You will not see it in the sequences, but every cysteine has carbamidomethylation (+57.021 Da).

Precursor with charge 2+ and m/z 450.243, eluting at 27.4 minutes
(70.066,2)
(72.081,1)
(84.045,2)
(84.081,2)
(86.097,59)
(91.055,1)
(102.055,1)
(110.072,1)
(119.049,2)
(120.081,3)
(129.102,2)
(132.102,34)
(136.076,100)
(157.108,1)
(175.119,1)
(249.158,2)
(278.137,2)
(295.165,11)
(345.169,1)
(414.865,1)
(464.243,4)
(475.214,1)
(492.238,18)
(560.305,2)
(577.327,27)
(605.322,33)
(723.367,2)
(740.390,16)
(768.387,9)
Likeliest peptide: RMGFLYL
Match probability: 0.95
Chemical formula: C43H66N10O9S; Intensity explained: 92%; Bond coverage: 4 of 6; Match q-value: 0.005; Precursor neutral mass: 898.471 Da; Termini: one end was not made by the enzyme; Residues the ladder does not order: R1-G3
Explained peaks: imm(L/I) 86.097, imm(F) 120.081, y1 132.102, imm(Y) 136.076, y2 295.165, b3 345.169, a4 464.243, b4-NH3 475.214, b4 492.238, a5 577.327, b5 605.322, a6 740.390, b6 768.387

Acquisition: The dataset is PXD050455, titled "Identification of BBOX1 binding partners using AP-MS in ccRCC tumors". The sample analysed here came from Homo sapiens. Recorded for this sample: material: cell-derived xenograft tumor; extract: HA-agarose immunoprecipitate, tryptic digest. enzyme=trypsin. Fragmentation was carried out by HCD, with Q Exactive HF as the instrument.